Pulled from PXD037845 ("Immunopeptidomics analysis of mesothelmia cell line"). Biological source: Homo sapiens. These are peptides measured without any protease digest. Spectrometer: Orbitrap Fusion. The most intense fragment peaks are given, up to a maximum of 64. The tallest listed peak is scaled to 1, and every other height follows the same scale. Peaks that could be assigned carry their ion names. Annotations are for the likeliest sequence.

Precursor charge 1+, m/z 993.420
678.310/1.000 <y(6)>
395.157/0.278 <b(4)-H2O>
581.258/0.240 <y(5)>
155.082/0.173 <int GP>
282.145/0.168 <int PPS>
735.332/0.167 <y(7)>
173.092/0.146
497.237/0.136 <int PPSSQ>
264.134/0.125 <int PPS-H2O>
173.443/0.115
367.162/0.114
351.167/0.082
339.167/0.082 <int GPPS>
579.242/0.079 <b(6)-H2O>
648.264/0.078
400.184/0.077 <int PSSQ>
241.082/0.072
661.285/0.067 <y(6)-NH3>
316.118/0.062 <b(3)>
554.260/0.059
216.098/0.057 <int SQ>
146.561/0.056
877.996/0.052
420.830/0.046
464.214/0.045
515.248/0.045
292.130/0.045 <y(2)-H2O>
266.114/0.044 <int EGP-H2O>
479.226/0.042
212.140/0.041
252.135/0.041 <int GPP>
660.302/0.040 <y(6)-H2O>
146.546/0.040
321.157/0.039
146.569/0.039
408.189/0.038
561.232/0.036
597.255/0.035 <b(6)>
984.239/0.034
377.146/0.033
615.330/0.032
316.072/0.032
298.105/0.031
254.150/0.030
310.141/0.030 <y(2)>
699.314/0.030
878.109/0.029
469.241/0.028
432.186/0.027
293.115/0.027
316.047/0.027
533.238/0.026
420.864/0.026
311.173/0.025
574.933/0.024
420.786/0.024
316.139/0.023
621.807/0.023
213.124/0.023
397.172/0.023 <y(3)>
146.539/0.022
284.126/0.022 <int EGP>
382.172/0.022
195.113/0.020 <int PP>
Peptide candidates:
  EEGPPSSQY (99%)
PTMs: none
Molecular formula: C42H60N10O18
Calculated mass: 992.4087 Da
Share of listed intensity explained: 63%
Bonds covered: 5 of 8
Species: Homo sapiens
Stretches of unproven order: P5-S6, Q8-Y9